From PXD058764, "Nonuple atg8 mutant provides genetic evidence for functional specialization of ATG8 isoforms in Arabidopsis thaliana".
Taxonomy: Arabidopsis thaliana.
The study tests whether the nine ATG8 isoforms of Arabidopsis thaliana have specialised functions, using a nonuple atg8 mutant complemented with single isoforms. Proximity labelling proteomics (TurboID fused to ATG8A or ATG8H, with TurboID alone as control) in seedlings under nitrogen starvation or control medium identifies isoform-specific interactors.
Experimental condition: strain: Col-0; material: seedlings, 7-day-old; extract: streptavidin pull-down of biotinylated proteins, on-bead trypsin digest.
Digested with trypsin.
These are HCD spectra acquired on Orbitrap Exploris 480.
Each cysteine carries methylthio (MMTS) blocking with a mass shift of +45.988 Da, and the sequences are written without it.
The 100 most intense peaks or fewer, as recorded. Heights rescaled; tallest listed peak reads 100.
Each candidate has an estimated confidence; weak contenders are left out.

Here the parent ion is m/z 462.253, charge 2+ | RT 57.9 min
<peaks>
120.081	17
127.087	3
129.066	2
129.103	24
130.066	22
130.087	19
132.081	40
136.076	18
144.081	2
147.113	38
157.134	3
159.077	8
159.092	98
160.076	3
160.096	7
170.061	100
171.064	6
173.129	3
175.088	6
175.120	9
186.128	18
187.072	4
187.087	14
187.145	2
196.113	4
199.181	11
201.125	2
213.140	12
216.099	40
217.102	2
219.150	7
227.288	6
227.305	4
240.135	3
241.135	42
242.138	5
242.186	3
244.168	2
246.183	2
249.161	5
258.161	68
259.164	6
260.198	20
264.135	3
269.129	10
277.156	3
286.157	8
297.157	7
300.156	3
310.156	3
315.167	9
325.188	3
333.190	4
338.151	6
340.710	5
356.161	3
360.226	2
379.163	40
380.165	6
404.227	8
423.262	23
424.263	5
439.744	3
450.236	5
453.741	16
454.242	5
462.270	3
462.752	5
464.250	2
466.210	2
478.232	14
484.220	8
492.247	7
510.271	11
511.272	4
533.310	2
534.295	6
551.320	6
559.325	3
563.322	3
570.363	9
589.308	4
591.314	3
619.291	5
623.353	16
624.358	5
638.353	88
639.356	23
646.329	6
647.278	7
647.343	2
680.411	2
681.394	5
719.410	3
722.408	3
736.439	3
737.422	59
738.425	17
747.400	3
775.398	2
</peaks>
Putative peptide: WVSQYIK
Probability: 0.99
Alternatives: -
Modifications: none
Theoretical neutral mass: 922.4913 Da
Share of listed intensity explained: 58%
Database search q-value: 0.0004
Protein's organism: Arabidopsis thaliana
Residues whose order the peaks leave open: none
Peak labels: 129.103 = y1-H2O, 130.087 = y1-NH3, 136.076 = Y immonium, 147.113 = y1, 159.092 = W immonium, 160.096 = W immonium isotope, 216.099 = internal-SQ, 217.102 = internal-SQ isotope, 242.186 = y2-H2O, 249.161 = internal-YI-CO, 258.161 = a2, 259.164 = a2 isotope, 260.198 = y2, 277.156 = internal-YI, 286.157 = b2, 297.157 = internal-VSQ-H2O, 315.167 = internal-VSQ, 379.163 = internal-SQY, 380.165 = internal-SQY isotope, 423.262 = y3, 424.263 = y3 isotope, 453.741 = precursor-NH3²⁺, 454.242 = precursor-NH3²⁺ isotope, 478.232 = internal-VSQY, 484.220 = b4-NH3, 492.247 = internal-SQYI, 533.310 = y4-H2O, 534.295 = y4-NH3, 551.320 = y4, 638.353 = y5, 639.356 = y5 isotope, 647.278 = b5-NH3, 719.410 = y6-H2O, 737.422 = y6, 738.425 = y6 isotope